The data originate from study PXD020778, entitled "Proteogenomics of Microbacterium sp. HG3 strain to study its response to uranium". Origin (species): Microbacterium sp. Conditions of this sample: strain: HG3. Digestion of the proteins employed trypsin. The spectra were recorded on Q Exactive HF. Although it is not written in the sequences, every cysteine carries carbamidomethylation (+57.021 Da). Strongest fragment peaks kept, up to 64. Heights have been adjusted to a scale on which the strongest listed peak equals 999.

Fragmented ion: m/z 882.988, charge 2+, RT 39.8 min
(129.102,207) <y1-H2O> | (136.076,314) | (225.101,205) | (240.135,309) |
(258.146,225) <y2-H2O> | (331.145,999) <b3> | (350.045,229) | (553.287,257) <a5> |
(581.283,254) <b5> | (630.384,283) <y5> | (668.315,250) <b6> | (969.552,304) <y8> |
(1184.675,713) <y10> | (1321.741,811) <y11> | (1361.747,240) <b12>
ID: VCAIHSKPLELLQEK
Confidence: confident
Next best: none found
Molecular formula: C78H133N21O23S
Calculated mass: 1763.9604 Da
Order not shown by the fragments: V1-A3, P8-E10, Q13-K15